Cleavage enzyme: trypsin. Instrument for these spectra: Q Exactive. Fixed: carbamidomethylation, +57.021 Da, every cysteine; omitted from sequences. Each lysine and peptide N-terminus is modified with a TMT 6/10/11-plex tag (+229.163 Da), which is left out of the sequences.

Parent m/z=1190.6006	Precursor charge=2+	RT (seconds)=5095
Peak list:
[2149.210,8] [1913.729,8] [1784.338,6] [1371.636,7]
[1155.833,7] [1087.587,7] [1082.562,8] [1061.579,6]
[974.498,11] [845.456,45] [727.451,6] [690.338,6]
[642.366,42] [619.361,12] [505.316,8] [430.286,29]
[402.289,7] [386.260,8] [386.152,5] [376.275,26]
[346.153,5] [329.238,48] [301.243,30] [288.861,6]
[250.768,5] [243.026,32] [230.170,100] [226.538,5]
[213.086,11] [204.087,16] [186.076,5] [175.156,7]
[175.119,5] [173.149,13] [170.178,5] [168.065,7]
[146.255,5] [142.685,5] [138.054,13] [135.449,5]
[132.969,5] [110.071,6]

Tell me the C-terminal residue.
Residue: lysine (K).

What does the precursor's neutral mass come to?
2379.187 Da, i.e. (m/z − 1.00728) × 2.

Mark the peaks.
230.170 is whole tag, 329.238 is b(1), 845.456 is y(5), 642.366 is b(4), 301.243 is a(1), 430.286 is b(2), 376.275 is y(1), 619.361 is y(3), 213.086 is int. PD, 974.498 is y(6), 505.316 is y(2), 1082.562 is b(8)-H3PO4, 1087.587 is y(7), 402.289 is a(2)

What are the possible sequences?
VTPDIEES(ph)LLEPENEK - secure, 99%

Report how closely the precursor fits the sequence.
theoretical_mz=1190.6005; error=+0.1 ppm.

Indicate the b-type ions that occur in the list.
b1, b2 and b4.

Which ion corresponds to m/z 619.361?
It is y(3) at m/z 619.361: the last 3 residues (NEK), charge 1+.

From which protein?
Scaffold attachment factor B2 (SAFB2, Q14151), residues 200 to 215.